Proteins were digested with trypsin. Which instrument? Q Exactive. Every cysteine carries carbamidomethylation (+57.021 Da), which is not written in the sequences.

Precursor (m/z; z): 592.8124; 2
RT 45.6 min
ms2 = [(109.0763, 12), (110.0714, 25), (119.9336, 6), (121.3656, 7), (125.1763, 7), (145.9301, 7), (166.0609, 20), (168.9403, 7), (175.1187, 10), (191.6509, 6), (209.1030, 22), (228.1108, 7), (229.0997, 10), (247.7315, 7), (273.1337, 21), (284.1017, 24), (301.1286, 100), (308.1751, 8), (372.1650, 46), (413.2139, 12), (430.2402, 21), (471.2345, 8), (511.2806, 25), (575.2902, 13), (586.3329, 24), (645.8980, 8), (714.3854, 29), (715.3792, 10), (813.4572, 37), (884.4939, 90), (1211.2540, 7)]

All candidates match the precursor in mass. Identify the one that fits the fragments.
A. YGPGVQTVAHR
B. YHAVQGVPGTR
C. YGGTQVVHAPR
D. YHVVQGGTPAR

B

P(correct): 99%
Ions assigned: [(110.07, "imm. H"), (175.12, "y1"), (209.10, "internal HA"), (273.13, "a2"), (301.13, "b2"), (372.17, "b3"), (413.21, "y4-17"), (430.24, "y4"), (471.23, "b4"), (511.28, "y10^2"), (586.33, "y6"), (714.39, "y7"), (813.46, "y8"), (884.49, "y9")]